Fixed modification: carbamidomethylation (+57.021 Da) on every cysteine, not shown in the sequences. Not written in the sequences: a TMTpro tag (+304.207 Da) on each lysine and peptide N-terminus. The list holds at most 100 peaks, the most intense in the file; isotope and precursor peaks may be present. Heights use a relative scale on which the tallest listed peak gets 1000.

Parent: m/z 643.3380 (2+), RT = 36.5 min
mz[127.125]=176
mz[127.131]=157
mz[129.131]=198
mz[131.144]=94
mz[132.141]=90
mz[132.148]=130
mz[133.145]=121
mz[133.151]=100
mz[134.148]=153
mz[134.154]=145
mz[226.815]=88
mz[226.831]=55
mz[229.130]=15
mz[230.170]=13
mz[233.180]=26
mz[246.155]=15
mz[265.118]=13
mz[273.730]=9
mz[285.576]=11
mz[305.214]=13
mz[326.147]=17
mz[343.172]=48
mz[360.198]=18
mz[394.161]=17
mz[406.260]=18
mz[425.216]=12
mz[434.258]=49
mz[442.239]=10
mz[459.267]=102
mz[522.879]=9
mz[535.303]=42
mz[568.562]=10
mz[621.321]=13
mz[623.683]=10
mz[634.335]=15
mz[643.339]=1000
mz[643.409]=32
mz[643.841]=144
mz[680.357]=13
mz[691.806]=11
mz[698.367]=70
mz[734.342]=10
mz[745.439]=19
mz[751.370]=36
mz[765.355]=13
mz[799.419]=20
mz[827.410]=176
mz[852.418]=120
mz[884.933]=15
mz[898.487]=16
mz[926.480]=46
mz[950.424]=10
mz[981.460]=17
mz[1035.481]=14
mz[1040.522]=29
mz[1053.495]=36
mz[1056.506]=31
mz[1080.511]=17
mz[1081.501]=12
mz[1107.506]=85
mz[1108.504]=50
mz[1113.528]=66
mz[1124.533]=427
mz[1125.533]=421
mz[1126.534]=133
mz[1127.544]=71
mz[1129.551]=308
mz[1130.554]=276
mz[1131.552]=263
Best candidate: ETYEVNAR
Probability correct: 99%
Chemical formula: C49[13C]7H89N13[15N]2O19 | Cleavages seen: 6 of 7 | Taxon: Bdellovibrio bacteriovorus | Residues the ladder does not order: A7-R8
Peak identities:
| m/z | ion |
|---|---|
| 246.155 | y2 |
| 360.198 | y3 |
| 459.267 | y4 |
| 751.370 | y6 |
| 852.418 | y7 |
| 434.258 | b1 |
| 535.303 | b2 |
| 698.367 | b3 |
| 827.410 | b4 |
| 926.480 | b5 |
| 1040.522 | b6 |
| 229.130 | y2-17 |
| 343.172 | y3-17 |
| 442.239 | y4-17 |
| 734.342 | y6-17 |
| 680.357 | b3-18 |
| 406.260 | a1 |
| 799.419 | a4 |
| 898.487 | a5 |
| 634.335 | prec-18^2 |
| 643.339 | prec^2 |
| 394.161 | int(TYE) |
| 305.214 | tag ion |
| 127.125 | reporter |
| 127.131 | reporter |
| 129.131 | reporter |
| 131.144 | reporter |
| 132.141 | reporter |
| 132.148 | reporter |
| 133.145 | reporter |
| 133.151 | reporter |
| 134.148 | reporter |
| 134.154 | reporter |
| 643.841 | prec^2 M+1 |

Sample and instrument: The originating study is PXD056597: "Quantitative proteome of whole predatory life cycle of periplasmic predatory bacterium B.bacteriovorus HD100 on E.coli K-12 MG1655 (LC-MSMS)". The sample derives from Bdellovibrio bacteriovorus HD100. Recorded for this sample: strain: HD100 and K-12 MG1655; material: cell pellet; genotype: wild type; medium: Ca/HEPES buffer. Enzyme: trypsin. The experiment used Orbitrap Fusion Lumos as its mass spectrometer.